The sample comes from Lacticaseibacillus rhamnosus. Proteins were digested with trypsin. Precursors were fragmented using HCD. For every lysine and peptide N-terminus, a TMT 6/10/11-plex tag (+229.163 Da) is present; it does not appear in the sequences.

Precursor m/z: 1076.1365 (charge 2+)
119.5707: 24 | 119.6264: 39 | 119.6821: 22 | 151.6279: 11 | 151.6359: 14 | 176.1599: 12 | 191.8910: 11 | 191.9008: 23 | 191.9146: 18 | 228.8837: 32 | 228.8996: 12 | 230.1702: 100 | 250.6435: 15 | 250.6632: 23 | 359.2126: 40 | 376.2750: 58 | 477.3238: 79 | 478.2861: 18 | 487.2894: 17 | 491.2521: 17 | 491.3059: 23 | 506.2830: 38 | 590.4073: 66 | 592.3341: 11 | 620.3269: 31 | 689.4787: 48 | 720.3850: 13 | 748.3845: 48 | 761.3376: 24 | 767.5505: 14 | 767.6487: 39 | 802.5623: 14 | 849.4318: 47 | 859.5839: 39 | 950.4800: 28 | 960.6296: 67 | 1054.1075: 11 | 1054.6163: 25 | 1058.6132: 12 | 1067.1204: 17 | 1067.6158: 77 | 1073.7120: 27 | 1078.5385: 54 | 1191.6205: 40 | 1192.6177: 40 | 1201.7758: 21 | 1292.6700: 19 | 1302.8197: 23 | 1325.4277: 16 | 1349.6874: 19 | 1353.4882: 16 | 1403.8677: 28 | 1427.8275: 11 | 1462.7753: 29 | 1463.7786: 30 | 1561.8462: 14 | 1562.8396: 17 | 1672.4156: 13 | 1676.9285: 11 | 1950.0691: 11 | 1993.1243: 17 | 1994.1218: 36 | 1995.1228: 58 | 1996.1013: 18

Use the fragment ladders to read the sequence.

Precursor record: m/z 1076.1365 | charge 2+ | neutral mass 2150.258 Da.

Start at 19.018 (water plus a proton) and follow the y series from the C-terminus:
y1 376.2750: +357.2572 = K(+229.16)
y2 477.3238: +101.0488 = T
y3 590.4073: +113.0835 = L/I
y4 689.4787: +99.0714 = V
y5 802.5623: +113.0836 = L/I
y6 859.5839: +57.0216 = G
y7 960.6296: +101.0457 = T
y8 1073.7120: +113.0824 = L/I
y9 1201.7758: +128.0638 = Q
y10 1302.8197: +101.0439 = T
y11 1403.8677: +101.0480 = T
Step from the final y ion to the whole peptide (MH+): 747.40 = a gap of unknown composition

The b ions, taken from the N-terminus, build up from a proton (1.007):
b1 359.2126: +358.2053 = E with the terminal +229.16
b2 506.2830: +147.0704 = F
b3 620.3269: +114.0439 = N
b4 748.3845: +128.0576 = Q
b5 849.4318: +101.0473 = T
b6 950.4800: +101.0482 = T
b7 1078.5385: +128.0585 = Q
b8 1191.6205: +113.0820 = L/I
b9 1292.6700: +101.0495 = T
b10 1349.6874: +57.0174 = G
b11 1462.7753: +113.0879 = L/I
b12 1561.8462: +99.0709 = V
(MH+ - H2O) less the final b ion: 571.41 = a gap of unknown composition

Peptide: EFNQTTQITGIVLTK | calculated mass: 2150.235 Da. These steps cannot tell L from I.

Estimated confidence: probable
Fragment ions:
  230.1702 whole tag
  359.2126 b1
  376.2750 y1
  477.3238 y2
  478.2861 a2
  506.2830 b2
  590.4073 y3
  592.3341 a3
  620.3269 b3
  689.4787 y4
  720.3850 a4
  748.3845 b4
  802.5623 y5
  849.4318 b5
  859.5839 y6
  950.4800 b6
  960.6296 y7
  1067.1204 p-H2O++
  1067.6158 p-NH3++
  1073.7120 y8
  1078.5385 b7
  1191.6205 b8
  1192.6177 b8 isotope
  1201.7758 y9
  1292.6700 b9
  1302.8197 y10
  1349.6874 b10
  1403.8677 y11
  1462.7753 b11
  1463.7786 b11 isotope
  1561.8462 b12
  1562.8396 b12 isotope